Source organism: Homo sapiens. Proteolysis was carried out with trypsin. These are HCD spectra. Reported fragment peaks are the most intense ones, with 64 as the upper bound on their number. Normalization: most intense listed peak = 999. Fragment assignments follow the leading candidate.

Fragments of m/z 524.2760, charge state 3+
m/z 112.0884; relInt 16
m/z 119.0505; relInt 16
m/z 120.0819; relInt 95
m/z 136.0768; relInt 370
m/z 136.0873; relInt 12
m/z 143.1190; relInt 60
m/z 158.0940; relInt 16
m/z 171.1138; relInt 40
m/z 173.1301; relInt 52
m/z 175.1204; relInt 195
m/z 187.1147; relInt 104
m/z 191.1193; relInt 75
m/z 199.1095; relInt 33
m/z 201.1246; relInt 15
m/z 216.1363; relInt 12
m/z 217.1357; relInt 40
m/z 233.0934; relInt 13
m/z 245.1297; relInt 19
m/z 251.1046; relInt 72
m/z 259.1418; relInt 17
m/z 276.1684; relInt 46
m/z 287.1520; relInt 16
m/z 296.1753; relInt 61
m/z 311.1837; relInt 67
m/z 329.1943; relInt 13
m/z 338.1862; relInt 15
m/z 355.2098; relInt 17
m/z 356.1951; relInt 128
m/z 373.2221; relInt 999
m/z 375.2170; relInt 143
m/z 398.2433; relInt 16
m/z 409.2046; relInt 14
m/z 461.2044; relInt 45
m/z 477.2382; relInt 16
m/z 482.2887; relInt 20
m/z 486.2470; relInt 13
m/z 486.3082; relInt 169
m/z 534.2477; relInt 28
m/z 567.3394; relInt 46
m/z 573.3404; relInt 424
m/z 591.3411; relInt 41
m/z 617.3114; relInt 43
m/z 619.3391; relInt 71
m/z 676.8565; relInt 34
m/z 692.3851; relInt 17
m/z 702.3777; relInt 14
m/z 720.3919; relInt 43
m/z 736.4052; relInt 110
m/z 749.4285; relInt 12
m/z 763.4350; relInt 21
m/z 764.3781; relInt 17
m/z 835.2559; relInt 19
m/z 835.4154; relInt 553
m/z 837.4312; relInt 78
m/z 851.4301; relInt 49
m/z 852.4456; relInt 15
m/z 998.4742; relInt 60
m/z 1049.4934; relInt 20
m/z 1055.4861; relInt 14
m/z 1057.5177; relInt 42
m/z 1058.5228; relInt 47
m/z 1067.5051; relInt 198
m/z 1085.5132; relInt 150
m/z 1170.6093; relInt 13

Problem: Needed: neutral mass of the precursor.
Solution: By the relation M = (m/z − 1.00728) × 3, M is 1569.806 Da.

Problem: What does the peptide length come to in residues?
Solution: Residues: 13.

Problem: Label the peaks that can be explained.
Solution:
ion	m/z
imm(R-NH3)	112.0884
imm(F)	120.0819
imm(Y)	136.0768
y(1)-NH3	158.0940
int. PT-CO	171.1138
int. SI-CO	173.1301
y(1)	175.1204
y(3) 2+	187.1147
a(2)	191.1193
int. PT	199.1095
int. SI	201.1246
int. PF-CO	217.1357
int. YS-H2O	233.0934
int. PF	245.1297
int. YS	251.1046
y(2)-NH3	259.1418
y(2)	276.1684
y(3)-H2O	355.2098
y(3)-NH3	356.1951
y(3)	373.2221
b(3)	375.2170
b(7)-H2O 2+	409.2046
int. PFTN[Deamidated]	461.2044
y(4)	486.3082
y(5)	573.3404
a(5)	591.3411
b(5)	619.3391
y(11) 2+	676.8565
b(6)-H2O	702.3777
b(6)	720.3919
y(6)	736.4052
b(7)	835.4154
y(7)	851.4301
b(8)	998.4742
a(9)	1057.5177
a(9) isotope	1058.5228
b(9)-H2O	1067.5051
b(9)	1085.5132

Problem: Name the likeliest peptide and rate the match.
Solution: AFRPFTN[Deamidated]YSIPTR (99%)

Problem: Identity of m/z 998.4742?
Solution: Assignment for m/z 998.4742: b(8), i.e. the first 8 residues (AFRPFTNY), charge 1+.